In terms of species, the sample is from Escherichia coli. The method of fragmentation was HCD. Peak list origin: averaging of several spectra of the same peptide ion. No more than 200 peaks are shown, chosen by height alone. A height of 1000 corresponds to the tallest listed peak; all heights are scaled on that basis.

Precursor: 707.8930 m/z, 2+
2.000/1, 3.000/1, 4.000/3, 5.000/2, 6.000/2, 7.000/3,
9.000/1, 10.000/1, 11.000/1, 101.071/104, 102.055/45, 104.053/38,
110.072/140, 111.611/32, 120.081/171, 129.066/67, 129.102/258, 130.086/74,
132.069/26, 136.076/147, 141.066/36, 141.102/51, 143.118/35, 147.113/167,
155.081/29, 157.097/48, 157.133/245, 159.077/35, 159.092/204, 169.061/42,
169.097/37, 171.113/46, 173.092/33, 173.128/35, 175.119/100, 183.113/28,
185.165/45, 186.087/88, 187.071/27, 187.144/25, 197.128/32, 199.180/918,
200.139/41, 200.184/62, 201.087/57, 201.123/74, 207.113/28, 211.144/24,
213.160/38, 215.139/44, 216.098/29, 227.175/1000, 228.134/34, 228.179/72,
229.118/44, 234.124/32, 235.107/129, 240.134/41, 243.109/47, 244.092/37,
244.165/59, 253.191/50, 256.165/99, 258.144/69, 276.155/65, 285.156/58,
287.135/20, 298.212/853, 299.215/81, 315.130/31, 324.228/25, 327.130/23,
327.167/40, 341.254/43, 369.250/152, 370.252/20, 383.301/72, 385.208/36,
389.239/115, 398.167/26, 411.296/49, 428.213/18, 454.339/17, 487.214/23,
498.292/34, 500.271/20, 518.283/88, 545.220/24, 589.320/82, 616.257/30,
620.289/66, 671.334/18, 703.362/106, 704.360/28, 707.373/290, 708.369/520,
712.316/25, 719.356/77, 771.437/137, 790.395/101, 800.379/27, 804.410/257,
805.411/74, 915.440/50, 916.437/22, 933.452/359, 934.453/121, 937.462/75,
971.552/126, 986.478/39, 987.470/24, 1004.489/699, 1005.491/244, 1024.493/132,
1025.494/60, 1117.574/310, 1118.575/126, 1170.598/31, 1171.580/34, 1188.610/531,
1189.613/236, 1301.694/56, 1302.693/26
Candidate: ILALAETNAELEK
Chance of being right: 0.99
Alternative assignments: -
Theoretical neutral mass: 1413.7715 Da | Matched intensity: 64% | Bonds covered: 12 of 12 | Taxon: Escherichia coli | Residues the ladder does not order: none
Peak annotations: imm(E) 102.055, y1-H2O 129.102, y1-NH3 130.086, y1 147.113, internal AE-CO 173.092, internal NA 186.087, a2 199.180, a2 iso1 200.184, internal AE 201.087, internal TN 216.098, b2 227.175, b2 iso1 228.179, internal ALA 256.165, y2-H2O 258.144, y2 276.155, internal TNA 287.135, b3 298.212, b3 iso1 299.215, internal NAE 315.130, internal LALA 369.250, internal LALA iso1 370.252, a4 383.301, internal ALAE 385.208, y3 389.239, b4 411.296, internal NAEL 428.213, y4-H2O 500.271, y4 518.283, y5 589.320, y6 703.362, y6 iso1 704.360, y7 804.410, y7 iso1 805.411, y8-H2O 915.440, y8-H2O iso1 916.437, y8 933.452, y8 iso1 934.453, y9-H2O 986.478, y9-H2O iso1 987.470, y9 1004.489, y9 iso1 1005.491, y10 1117.574, y10 iso1 1118.575, y11-H2O 1170.598, y11-NH3 1171.580, y11 1188.610, y11 iso1 1189.613, y12 1301.694, y12 iso1 1302.693